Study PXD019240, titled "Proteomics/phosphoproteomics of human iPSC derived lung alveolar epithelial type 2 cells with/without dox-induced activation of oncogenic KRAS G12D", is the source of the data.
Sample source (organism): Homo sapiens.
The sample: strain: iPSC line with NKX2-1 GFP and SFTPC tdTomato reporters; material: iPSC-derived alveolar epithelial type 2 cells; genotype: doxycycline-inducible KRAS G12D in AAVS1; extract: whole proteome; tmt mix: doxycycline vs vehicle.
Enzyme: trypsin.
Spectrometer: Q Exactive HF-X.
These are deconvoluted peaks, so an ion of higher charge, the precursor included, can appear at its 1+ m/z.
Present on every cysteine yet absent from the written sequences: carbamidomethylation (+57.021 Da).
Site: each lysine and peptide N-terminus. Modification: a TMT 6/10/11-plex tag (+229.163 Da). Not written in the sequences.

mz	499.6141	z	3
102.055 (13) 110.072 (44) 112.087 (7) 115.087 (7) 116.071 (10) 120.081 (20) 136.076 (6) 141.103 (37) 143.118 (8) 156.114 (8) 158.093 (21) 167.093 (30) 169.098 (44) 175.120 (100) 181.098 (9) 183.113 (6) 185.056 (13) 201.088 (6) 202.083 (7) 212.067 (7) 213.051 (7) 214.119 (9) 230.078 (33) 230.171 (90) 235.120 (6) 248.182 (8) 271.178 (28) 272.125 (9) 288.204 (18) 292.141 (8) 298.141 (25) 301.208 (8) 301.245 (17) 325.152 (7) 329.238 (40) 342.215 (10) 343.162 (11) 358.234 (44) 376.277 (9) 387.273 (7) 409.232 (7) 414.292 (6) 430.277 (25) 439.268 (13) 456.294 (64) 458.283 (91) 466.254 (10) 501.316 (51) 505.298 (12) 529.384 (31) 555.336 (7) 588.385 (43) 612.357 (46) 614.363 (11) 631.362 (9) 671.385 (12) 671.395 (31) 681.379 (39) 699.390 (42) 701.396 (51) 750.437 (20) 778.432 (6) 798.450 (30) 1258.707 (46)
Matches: {"VEPGSPAEAAALR": "high, 99%"}
Modified residues: only the fixed ones
Molecular formula: C62[13C]4H110N17[15N]O21
Calculated mass: 1495.8197 Da
Precursor mass error: +0.5 ppm
Bond coverage: 10 of 12
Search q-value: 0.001
Source protein: Na(+)/H(+) exchange regulatory cofactor NHE-RF2 (NHERF2, Q15599)
Protein's organism: Homo sapiens
Neutral mass: 1495.820 Da
Residues the ladder does not order: A7-E8
Assigned peaks: immonium E (102.055), immonium R-NH3 (112.087), int. PA-CO (141.103), y1-NH3 (158.093), int. PA (169.098), y1 (175.120), int. AE (201.088), int. AAA (214.119), tag ion (230.171), y2-NH3 (271.178), int. AEA (272.125), y2 (288.204), int. PAE (298.141), a1 (301.245), b1 (329.238), y3-NH3 (342.215), int. AEAA (343.162), y4 (430.277), b2 (458.283), y5 (501.316), b3 (555.336), b4 (612.357), a5 (671.395), b5-H2O (681.379), b5 (699.390), y7 (701.396), b6-H2O (778.432), y8 (798.450)